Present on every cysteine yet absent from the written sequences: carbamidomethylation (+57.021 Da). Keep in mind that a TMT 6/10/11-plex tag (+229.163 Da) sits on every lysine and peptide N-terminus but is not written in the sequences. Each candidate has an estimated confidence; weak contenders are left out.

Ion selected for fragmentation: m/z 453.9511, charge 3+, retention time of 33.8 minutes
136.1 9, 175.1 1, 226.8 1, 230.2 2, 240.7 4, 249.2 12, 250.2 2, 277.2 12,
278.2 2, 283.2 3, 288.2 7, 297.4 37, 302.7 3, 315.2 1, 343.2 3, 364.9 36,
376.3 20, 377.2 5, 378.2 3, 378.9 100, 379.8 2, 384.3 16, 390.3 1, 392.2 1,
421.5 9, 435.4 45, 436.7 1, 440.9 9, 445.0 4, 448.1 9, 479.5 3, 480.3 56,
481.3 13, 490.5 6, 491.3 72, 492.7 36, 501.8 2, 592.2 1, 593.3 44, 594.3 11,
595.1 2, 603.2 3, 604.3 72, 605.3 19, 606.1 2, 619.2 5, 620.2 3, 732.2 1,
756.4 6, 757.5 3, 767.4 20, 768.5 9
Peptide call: IHIYLDK
Probability: 0.99
Lower-ranked matches: none found
PTMs: only the fixed ones
Calculated monoisotopic mass: 1358.8328 Da
Mass error: -1.0 ppm
Cleavages seen: 6 of 6
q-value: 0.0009
Measured neutral mass: 1358.831 Da
Specificity: one end was not made by the enzyme
Order not shown by the fragments: none
Explained peaks: immonium Y = 136.1 | b2^2 = 240.7 | b3^2 = 297.4 | y3^2 = 302.7 | b1 = 343.2 | y1 = 376.3 | y1 iso1 = 377.2 | b4^2 = 378.9 | y4^2 = 384.3 | b5^2 = 435.4 | y5^2 = 440.9 | prec-H2O^3 = 448.1 | b2 = 480.3 | b2 iso1 = 481.3 | y2 = 491.3 | b6^2 = 492.7 | b3 = 593.3 | b3 iso1 = 594.3 | y3 = 604.3 | y3 iso1 = 605.3 | b4 = 756.4 | b4 iso1 = 757.5 | y4 = 767.4 | y4 iso1 = 768.5

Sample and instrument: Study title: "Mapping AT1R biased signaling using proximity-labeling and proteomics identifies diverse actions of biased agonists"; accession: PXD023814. The biological material was derived from Homo sapiens. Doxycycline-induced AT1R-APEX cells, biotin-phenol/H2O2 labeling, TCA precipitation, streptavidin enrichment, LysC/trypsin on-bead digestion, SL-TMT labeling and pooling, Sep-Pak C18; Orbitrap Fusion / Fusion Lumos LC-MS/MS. Experimental condition: material: cells (streptavidin-enriched proximity-labeled proteins); genotype: doxycycline-inducible AT1R-APEX overexpression; extract: biotin-streptavidin enrichment; method: TMT multiplexed labeling, Orbitrap. Protease for the digest: trypsin. Ion dissociation was performed by CID. Expect fragment mass errors of up to 0.5 m/z.